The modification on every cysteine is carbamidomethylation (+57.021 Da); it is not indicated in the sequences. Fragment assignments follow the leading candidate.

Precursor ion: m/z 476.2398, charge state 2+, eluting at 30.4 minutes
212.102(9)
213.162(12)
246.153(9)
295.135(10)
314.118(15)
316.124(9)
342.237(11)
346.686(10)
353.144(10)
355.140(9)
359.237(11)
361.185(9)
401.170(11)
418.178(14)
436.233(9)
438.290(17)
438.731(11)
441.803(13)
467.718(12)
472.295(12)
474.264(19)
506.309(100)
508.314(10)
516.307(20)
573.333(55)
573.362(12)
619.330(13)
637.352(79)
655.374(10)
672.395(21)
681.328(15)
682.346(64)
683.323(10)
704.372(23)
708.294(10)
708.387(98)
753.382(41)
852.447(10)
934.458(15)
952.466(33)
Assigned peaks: 246.153 -> y2 +AR, 359.237 -> y3 +L, 506.309 -> y4 +F, 637.352 -> y5 +M, 708.387 -> y6 +A, 438.731 -> y8-H2O 2+, 467.718 -> precursor-NH3 2+
Ranked matches:
#1 GGEAMFLAR (99%)
PTMs: none; Molecular formula: C41H66N12O12S; Calculated monoisotopic mass: 950.4644 Da; Error: +0.7 ppm; Share of listed intensity explained: 36%; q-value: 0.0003; Residues whose order the peaks leave open: G1-E3, A8-R9

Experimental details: Sampled organism(s): Caulobacter vibrioides NA1000. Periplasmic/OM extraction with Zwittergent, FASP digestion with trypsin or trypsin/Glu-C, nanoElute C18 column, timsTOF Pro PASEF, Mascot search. Recorded for this sample: strain: NA1000; medium: PYE. Proteins were subjected to digestion with trypsin. The instrument used was timsTOF Pro.